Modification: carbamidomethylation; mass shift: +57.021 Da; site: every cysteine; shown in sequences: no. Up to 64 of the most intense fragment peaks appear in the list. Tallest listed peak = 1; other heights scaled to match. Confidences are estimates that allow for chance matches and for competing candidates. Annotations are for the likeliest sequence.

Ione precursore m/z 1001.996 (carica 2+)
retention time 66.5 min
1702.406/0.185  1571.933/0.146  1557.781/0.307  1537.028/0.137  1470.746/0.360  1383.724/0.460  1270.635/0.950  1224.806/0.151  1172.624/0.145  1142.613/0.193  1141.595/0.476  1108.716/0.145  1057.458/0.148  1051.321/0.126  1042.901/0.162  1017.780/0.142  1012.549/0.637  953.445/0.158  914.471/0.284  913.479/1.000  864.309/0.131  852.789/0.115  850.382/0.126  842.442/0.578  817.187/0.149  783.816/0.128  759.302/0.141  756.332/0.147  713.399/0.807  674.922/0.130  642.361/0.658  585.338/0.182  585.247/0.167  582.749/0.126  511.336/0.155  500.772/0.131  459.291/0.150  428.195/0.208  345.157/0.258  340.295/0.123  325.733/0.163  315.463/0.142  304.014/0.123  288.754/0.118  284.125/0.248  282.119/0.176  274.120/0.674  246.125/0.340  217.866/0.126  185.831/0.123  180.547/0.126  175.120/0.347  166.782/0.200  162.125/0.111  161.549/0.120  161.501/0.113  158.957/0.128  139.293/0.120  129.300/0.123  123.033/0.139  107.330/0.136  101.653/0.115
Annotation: 175.120 = y1, 585.338 = y5, 642.361 = y6, 713.399 = y7, 842.442 = y8, 913.479 = y9, 1012.549 = y10, 1141.595 = y11, 1270.635 = y12, 1383.724 = y13, 1470.746 = y14, 1557.781 = y15, 274.120 = b2, 345.157 = b3, 428.195 = b4-18, 246.125 = a2, 284.125 = internal GPE
Likeliest peptide: SWATSSIEEVAEAGPEALR (0.99)
Elemental formula: C86H135N23O32
Matched intensity: 57%
Backbone bonds with an ion: 14 of 18
Protein match: 2-Hydroxyacid oxidase 1 (HAO1, Q9UJM8)
Residues: 109-127
Measured neutral mass: 2001.977 Da
Order not shown by the fragments: S1-W2, P15-L18

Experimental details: The biological material was derived from Homo sapiens. MS2 fragmentation method: HCD.